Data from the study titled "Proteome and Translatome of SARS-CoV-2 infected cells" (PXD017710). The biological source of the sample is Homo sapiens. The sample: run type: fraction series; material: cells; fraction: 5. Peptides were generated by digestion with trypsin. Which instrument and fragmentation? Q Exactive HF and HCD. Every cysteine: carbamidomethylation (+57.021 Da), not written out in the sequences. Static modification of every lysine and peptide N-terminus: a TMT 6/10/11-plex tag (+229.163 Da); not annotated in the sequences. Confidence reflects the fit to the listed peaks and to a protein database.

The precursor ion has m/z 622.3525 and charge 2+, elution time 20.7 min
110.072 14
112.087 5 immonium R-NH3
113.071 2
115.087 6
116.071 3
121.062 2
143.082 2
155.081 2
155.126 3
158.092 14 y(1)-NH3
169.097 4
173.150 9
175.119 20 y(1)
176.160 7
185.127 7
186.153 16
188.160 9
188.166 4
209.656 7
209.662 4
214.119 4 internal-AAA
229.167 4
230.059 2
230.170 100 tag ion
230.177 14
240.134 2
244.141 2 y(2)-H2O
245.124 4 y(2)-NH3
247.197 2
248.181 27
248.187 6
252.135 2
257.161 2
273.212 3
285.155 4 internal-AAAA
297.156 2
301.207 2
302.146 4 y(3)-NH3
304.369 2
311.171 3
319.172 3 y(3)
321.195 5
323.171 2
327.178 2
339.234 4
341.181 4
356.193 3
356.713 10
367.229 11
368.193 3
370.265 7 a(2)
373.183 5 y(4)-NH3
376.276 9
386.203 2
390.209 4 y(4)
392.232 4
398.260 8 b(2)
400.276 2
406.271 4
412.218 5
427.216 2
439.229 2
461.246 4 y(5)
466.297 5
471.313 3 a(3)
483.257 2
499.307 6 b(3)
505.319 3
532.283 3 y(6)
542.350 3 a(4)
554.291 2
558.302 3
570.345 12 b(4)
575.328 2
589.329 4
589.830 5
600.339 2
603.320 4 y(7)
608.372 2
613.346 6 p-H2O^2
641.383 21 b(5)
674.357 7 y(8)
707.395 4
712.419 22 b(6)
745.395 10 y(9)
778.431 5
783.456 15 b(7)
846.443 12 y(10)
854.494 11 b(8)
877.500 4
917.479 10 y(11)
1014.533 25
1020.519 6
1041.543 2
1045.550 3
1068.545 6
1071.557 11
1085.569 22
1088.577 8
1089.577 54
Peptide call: PATAAAAAAGSR, 99%
Modified residues: only the fixed ones
Elemental formula: C49[13C]4H91N16[15N]O17
Calculated monoisotopic mass: 1242.6883 Da
Species: Homo sapiens
Stretches of unproven order: G10-S11